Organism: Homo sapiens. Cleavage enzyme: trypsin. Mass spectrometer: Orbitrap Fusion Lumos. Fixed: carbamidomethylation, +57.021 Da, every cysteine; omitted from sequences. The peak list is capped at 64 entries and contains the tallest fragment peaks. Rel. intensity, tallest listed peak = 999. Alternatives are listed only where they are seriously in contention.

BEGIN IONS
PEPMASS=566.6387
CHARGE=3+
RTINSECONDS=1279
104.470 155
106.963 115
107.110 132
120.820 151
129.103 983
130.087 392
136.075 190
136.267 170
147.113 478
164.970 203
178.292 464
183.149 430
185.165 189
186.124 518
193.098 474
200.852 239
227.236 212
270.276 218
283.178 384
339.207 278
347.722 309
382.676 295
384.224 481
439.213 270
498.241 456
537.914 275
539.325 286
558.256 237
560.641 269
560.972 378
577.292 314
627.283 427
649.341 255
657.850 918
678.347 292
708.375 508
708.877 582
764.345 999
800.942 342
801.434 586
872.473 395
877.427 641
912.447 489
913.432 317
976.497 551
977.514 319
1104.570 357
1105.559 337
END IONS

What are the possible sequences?
PGKTPIQVLHEYGMK 0.99

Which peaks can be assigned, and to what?
  147.113 y1
  498.241 y4
  627.283 y5
  764.345 y6
  382.676 y6^2
  877.427 y7
  439.213 y7^2
  976.497 y8
  657.850 y11^2
  708.375 y12^2
  800.942 y14^2
  283.178 b3
  384.224 b4
  129.103 y1-18
  130.087 y1-17
  649.341 y11-17^2
  560.641 precursor-18^3
  560.972 precursor-17^3
  186.124 int GK
  339.207 int PIQ
  136.075 imm Y
  708.877 y12^2 isotope